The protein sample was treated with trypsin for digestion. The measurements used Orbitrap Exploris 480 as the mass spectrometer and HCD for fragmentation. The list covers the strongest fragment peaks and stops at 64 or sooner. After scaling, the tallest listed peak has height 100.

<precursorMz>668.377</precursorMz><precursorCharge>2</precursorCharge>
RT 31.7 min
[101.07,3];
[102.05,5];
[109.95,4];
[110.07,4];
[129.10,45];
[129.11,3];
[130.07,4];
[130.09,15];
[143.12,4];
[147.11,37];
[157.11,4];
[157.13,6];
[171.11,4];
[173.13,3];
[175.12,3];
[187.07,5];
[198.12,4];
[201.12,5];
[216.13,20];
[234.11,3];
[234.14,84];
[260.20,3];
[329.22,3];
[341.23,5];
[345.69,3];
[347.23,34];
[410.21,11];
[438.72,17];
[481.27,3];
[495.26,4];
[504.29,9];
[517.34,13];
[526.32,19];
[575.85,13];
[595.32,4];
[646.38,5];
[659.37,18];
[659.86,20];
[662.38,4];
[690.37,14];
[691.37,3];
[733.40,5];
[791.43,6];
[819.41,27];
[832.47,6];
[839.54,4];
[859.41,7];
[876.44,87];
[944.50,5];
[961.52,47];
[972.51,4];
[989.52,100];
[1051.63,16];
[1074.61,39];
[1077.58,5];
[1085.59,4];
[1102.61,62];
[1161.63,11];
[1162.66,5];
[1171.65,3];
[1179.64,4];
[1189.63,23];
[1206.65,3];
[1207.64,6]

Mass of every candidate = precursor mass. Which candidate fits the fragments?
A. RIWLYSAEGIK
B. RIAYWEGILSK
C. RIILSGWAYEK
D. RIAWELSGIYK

Final answer: B, RIAYWEGILSK. The matched b and y ions number 5 for A, 19 for B, 4 for C and 5 for D.

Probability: 99%
Annotated peaks: {"102.05": "Imm-E", "129.10": "y1-H2O", "129.11": "a1", "130.09": "y1-NH3", "143.12": "internal GI-CO", "147.11": "y1", "171.11": "internal GI", "173.13": "internal LS-CO", "187.07": "internal EG", "201.12": "internal LS", "216.13": "y2-H2O", "234.14": "y2", "329.22": "y3-H2O", "341.23": "b3", "345.69": "b5++", "347.23": "y3", "410.21": "b6++", "438.72": "b7++", "495.26": "b8++", "504.29": "b4", "517.34": "y5", "595.32": "b10++", "646.38": "y6", "659.37": "precursor-H2O++", "659.86": "precursor-NH3++", "662.38": "a5", "690.37": "b5", "819.41": "b6", "859.41": "b7-NH3", "876.44": "b7", "961.52": "a8", "989.52": "b8", "1074.61": "a9", "1102.61": "b9", "1161.63": "y10-H2O", "1179.64": "y10", "1189.63": "b10"}